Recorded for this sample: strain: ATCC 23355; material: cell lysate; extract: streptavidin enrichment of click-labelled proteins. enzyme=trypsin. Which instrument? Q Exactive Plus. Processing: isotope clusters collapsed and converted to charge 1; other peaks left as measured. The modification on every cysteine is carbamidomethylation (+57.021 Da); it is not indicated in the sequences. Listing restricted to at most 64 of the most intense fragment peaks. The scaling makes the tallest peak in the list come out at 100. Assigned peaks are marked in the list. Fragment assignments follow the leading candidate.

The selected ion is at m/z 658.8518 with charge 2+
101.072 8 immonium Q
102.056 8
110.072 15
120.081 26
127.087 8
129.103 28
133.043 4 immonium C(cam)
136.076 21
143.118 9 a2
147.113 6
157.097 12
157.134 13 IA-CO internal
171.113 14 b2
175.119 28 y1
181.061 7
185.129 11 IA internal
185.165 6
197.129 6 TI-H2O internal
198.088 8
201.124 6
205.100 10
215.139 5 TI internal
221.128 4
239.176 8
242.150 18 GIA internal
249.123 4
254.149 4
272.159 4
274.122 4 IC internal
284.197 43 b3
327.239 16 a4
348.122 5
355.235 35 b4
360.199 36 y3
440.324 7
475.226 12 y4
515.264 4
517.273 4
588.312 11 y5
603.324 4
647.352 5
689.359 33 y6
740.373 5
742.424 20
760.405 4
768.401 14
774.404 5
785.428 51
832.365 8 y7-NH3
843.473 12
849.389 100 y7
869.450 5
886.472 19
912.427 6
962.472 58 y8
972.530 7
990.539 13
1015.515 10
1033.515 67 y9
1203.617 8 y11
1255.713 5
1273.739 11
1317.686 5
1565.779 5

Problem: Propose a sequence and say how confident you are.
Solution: LGIAICTIDGQR (85%); alternatively LGIAICTLDGQR (10%)
The sequence fits with Ile and with Leu.